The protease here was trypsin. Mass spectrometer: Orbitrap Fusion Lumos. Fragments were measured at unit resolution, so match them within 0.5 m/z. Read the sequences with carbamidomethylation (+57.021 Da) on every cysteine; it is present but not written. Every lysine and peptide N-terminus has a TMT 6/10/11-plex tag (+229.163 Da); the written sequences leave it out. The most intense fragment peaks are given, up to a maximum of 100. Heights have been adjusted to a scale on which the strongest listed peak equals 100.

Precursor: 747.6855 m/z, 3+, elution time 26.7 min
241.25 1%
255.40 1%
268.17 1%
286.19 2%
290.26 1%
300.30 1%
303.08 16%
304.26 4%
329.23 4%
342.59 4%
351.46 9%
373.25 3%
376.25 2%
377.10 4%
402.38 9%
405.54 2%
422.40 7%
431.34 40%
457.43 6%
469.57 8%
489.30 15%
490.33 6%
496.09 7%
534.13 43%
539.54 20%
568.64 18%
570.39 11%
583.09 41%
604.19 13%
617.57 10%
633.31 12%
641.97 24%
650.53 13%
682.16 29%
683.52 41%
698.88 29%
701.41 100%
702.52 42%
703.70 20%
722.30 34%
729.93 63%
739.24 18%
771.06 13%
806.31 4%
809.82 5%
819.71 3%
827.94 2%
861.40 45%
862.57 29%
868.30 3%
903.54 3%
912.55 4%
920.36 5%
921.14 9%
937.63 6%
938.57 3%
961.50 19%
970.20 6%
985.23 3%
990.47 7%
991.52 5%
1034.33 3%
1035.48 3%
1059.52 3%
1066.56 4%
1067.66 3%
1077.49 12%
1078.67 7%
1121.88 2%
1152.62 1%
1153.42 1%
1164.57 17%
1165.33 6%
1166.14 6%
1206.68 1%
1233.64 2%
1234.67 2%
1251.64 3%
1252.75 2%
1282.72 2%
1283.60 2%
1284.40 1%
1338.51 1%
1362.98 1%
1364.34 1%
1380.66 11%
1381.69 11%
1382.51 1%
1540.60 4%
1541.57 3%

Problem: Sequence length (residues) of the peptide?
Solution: 17 residues long.

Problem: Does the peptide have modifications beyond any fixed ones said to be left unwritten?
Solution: Yes, the peptide has phosphorylation on S6.

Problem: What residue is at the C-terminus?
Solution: Arginine, written R.

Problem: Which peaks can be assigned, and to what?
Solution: 402.38 is y3 +VQR | 489.30 is y4 +S | 701.41 is y6 +PD | 351.46 is y6^2+ | 861.40 is y7 +C | 431.34 is y7^2+ | 990.47 is y8 +E | 1077.49 is y9 +S | 539.54 is y9^2+ | 329.23 is b1 +V | 457.43 is b2 +Q | 570.39 is b3 +L | 683.52 is b4 +L | 1164.57 is b8 | 583.09 is b8^2+ | 1251.64 is b9 +S | 1380.66 is b10 +E | 920.36 is b14^2+ | 970.20 is b15^2+ +V | 286.19 is y2-NH3 | 1059.52 is y9-H2O | 937.63 is b7-H3PO4 | 1066.56 is b8-H3PO4 | 534.13 is b8-H3PO4^2+ | 1233.64 is b9-H2O | 617.57 is b9-H2O^2+ | 1282.72 is b10-H3PO4 | 641.97 is b10-H3PO4^2+ | 722.30 is b11-H3PO4^2+ | 921.14 is b15-H3PO4^2+ | 985.23 is b16-H3PO4^2+ | 303.08 is y2 or y5^2+ | 604.19 is y5 or y10^2+ | 490.33 is y4 isotope | 702.52 is y6 isotope | 862.57 is y7 isotope | 938.57 is b7-H3PO4 isotope | 991.52 is y8 isotope | 1067.66 is b8-H3PO4 isotope | 1078.67 is y9 isotope | 1252.75 is b9 isotope | 1381.69 is b10 isotope

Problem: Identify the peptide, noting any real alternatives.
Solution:
  VQLLGS[+79.9663]QESECPDSVQR, 99%

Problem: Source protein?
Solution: Protein phosphatase 1 regulatory subunit 15B (PPP1R15B, Q5SWA1), residues 609 to 625.

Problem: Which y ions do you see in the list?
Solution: y3, y4, y6, y7, y8 and y9.